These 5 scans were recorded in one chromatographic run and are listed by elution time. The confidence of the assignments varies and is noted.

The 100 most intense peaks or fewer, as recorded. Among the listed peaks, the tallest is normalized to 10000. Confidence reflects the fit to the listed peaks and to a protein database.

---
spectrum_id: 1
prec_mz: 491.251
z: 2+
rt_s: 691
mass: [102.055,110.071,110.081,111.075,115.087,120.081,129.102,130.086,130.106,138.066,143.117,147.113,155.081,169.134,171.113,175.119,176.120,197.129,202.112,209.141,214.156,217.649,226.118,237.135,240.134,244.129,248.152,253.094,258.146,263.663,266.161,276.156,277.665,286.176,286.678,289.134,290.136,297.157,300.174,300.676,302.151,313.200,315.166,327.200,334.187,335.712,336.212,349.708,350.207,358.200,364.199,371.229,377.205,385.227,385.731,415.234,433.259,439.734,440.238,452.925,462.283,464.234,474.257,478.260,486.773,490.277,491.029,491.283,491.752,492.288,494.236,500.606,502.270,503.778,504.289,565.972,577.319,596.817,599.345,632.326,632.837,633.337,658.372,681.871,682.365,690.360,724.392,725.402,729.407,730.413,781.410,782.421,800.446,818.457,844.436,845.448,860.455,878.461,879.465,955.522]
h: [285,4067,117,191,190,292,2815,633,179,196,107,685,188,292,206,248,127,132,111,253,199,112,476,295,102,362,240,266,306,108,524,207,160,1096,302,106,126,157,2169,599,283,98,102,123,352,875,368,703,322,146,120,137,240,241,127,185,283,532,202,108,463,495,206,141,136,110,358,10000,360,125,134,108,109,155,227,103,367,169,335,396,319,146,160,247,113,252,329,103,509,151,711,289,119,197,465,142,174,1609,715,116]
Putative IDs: {"HDAC[+71.0371]VLPR": "50%", "none of these": "50%"}
Measured neutral mass: 980.487 Da
Annotated peaks:
110.071 → immonium H
111.075 → immonium H iso1
175.119 → y1+
253.094 → b2+
658.372 → y5+
729.407 → y6+
730.413 → y6+ iso1
844.436 → y7+

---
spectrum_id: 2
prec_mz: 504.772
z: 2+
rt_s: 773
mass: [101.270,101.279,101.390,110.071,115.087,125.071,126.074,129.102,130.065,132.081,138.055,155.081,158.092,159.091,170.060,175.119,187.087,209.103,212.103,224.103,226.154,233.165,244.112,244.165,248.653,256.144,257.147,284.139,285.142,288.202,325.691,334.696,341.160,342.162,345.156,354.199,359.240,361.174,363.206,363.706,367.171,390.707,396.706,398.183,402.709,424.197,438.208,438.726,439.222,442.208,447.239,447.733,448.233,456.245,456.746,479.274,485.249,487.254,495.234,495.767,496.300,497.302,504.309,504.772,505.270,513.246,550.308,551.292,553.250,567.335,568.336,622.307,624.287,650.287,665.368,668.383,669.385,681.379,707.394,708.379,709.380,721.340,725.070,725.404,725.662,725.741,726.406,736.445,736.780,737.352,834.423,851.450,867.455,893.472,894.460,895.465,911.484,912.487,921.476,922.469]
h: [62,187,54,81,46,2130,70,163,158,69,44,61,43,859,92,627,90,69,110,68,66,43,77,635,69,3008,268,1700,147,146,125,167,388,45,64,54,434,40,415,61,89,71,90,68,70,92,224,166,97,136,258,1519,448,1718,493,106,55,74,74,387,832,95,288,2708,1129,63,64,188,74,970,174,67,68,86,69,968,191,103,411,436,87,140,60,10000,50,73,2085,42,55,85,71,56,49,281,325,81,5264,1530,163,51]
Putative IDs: {"PWGTAHALR": "99%"}
Bonds covered: 8 of 8; Measured neutral mass: 1007.529 Da; Residues whose order the peaks leave open: none
Annotated peaks:
110.071 → immonium H
158.092 → y1-NH3+
159.091 → immonium W
175.119 → y1+
209.103 → int AH
248.653 → y4++
256.144 → a2+
257.147 → a2+ iso1
284.139 → b2+
285.142 → b2+ iso1
288.202 → y2+
325.691 → y6-H2O++
334.696 → y6++
341.160 → b3+
342.162 → b3+ iso1
345.156 → int WGT
354.199 → y7-H2O++
359.240 → y3+
361.174 → b7++
363.206 → y7++
363.706 → y7++ iso1
367.171 → int GTAH
424.197 → b4-H2O+
442.208 → b4+
447.239 → y8-H2O++
447.733 → y8-NH3++
448.233 → y8-NH3++ iso1
456.245 → y8++
456.746 → y8++ iso1
479.274 → y4-NH3+
485.249 → a5+
495.234 → b5-H2O+
495.767 → parent-H2O++
496.300 → y4+
497.302 → y4+ iso1
504.772 → parent++
505.270 → parent++ iso1
513.246 → b5+
550.308 → y5-NH3+
567.335 → y5+
568.336 → y5+ iso1
668.383 → y6+
669.385 → y6+ iso1
707.394 → y7-H2O+
708.379 → y7-NH3+
709.380 → y7-NH3+ iso1
721.340 → b7+
725.404 → y7+
726.406 → y7+ iso1
834.423 → b8+
893.472 → y8-H2O+
894.460 → y8-NH3+
895.465 → y8-NH3+ iso1
911.484 → y8+
912.487 → y8+ iso1

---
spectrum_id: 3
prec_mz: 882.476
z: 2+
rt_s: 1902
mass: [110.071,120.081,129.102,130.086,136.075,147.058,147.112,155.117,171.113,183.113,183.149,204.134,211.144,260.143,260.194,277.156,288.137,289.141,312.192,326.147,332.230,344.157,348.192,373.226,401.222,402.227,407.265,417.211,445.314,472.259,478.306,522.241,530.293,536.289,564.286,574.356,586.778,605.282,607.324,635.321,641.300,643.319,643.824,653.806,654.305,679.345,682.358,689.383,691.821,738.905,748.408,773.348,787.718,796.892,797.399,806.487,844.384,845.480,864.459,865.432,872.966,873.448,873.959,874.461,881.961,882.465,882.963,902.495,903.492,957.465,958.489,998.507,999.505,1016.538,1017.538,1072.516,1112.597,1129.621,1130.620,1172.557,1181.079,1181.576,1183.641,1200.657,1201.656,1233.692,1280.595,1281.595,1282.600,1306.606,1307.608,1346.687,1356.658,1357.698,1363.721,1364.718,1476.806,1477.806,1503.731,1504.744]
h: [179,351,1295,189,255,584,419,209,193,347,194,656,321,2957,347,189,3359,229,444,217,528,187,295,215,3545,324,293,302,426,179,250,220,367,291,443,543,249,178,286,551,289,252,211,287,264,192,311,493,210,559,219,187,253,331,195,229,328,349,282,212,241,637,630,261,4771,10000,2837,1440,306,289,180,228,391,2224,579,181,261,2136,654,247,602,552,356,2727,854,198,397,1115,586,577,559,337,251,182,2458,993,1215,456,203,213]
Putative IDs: {"KAASGDQDALSQLAFIK selected as M+1": "90%"}
Bonds covered: 9 of 16; Measured neutral mass: 1762.937 Da (M+1 peak); Residues whose order the peaks leave open: K1-D6, Q7-D8, S11-Q12
Annotated peaks:
120.081 → immonium F
129.102 → y1-H2O+
130.086 → y1-NH3+
147.112 → y1+
183.113 → b2-NH3+
260.194 → y2+
407.265 → y3+
478.306 → y4+
574.356 → y5-NH3+
586.778 → b12++
641.300 → b7-NH3+
643.319 → b13++
643.824 → b13++ iso1
773.348 → b8+
806.487 → y7+
844.384 → b9+
872.966 → parent-H2O++
873.448 → parent-NH3++
957.465 → b10+
1172.557 → b12+
1233.692 → y11+
1356.658 → b14+
1503.731 → b15+
1504.744 → b15+ iso1

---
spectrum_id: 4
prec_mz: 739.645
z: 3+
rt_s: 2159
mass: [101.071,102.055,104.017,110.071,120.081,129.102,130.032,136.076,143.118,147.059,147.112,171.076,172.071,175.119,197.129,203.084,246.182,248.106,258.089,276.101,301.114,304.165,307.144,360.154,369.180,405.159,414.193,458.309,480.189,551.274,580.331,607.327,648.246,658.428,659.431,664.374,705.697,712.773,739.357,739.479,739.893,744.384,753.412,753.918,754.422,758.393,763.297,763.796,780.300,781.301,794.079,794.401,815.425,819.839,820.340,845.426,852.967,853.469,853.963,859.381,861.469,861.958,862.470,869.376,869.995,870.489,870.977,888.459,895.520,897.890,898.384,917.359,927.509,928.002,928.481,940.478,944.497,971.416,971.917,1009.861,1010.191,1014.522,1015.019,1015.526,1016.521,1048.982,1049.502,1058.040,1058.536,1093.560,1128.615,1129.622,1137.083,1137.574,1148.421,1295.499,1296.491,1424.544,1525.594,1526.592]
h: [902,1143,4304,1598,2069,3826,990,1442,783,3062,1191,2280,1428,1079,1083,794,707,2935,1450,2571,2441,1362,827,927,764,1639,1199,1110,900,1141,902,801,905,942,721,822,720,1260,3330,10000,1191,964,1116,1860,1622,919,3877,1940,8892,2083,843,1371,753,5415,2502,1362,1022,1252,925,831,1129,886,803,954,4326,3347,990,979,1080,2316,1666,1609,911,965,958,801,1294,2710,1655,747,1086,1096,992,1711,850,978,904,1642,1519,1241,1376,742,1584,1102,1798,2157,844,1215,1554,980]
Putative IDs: {"C[+71.0371]TFGVLTEFCQHPGSCECGK": "75%", "none of these": "25%"}
Measured neutral mass: 2215.913 Da
Annotated peaks:
101.071 → immonium Q
102.055 → immonium E
110.071 → immonium H
120.081 → immonium F
129.102 → y1-H2O+
147.059 → a1+
147.112 → y1+
248.106 → a2+
258.089 → b2-H2O+
276.101 → b2+
304.165 → int FGV
307.144 → y3+
405.159 → b3-H2O+
480.189 → b4+
648.246 → y12++
712.773 → y13++
763.297 → y14++
763.796 → y14++ iso1
780.300 → y8+
781.301 → y8+ iso1
819.839 → y15++
820.340 → y15++ iso1
869.376 → y16++
897.890 → y17++
898.384 → y17++ iso1
917.359 → y9+
971.416 → y18++
971.917 → y18++ iso1
1148.421 → y11+
1295.499 → y12+
1296.491 → y12+ iso1
1424.544 → y13+
1525.594 → y14+
1526.592 → y14+ iso1

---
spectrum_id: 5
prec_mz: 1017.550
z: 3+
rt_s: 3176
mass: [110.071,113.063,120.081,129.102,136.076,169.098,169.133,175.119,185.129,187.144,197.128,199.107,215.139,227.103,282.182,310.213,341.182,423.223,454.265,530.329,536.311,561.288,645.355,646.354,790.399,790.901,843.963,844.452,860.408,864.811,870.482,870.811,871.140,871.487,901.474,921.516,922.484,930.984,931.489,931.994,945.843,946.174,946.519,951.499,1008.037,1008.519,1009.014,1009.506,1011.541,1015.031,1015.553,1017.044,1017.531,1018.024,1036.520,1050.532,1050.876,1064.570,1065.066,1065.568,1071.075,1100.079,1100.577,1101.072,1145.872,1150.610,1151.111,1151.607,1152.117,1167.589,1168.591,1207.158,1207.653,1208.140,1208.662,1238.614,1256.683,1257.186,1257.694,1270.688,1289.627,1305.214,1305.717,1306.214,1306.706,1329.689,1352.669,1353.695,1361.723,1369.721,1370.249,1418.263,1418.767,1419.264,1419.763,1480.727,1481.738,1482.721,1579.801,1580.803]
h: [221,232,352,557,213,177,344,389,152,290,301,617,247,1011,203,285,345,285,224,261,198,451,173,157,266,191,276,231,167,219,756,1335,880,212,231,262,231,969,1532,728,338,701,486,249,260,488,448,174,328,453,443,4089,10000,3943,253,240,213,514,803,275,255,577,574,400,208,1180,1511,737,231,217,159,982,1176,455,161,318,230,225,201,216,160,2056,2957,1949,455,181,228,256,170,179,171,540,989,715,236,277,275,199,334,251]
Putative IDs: {"LTPEPVLTAVQVDQLRTESLVDDILER selected as M+1": "99%"}
Bonds covered: 14 of 26; Measured neutral mass: 3049.628 Da (M+1 peak); Residues whose order the peaks leave open: L1-T2, Q11-V12, Q14-D22, I24-E26
Annotated peaks:
175.119 → y1+
187.144 → a2+
197.128 → b2-H2O+
215.139 → b2+
310.213 → int PVL
423.223 → b4-H2O+
530.329 → y4+
536.311 → int PEPVL
645.355 → y5+
646.354 → y5+ iso1
843.963 → y14++
901.474 → y15++
945.843 → y25+++
946.174 → y25+++ iso1
1011.541 → parent-NH3+++
1015.031 → y17++
1064.570 → y18++
1065.066 → y18++ iso1
1065.568 → y18++ iso2
1100.079 → y19++
1100.577 → y19++ iso1
1101.072 → y19++ iso2
1150.610 → y20++
1151.111 → y20++ iso1
1151.607 → y20++ iso2
1152.117 → y20++ iso3
1207.158 → y21++
1207.653 → y21++ iso1
1256.683 → y22++
1257.186 → y22++ iso1
1257.694 → y22++ iso2
1305.214 → y23++
1305.717 → y23++ iso1
1306.214 → y23++ iso2
1306.706 → y23++ iso3
1369.721 → y24++
1418.263 → y25++
1418.767 → y25++ iso1
1419.264 → y25++ iso2
1419.763 → y25++ iso3

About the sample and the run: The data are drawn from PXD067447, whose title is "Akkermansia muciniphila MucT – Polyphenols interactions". The sample comes from Akkermansia muciniphila ATCC BAA-835. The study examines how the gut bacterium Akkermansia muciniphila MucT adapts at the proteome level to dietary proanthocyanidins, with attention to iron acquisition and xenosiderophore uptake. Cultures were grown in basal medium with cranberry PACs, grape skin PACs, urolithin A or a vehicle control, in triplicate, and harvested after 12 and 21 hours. The sample: strain: MucT (ATCC BAA-835); material: cells; medium: basal medium; treatment: vehicle control; time: 21 h. Cleavage enzyme: trypsin. MS2 spectra: HCD, acquired on Orbitrap Exploris 480.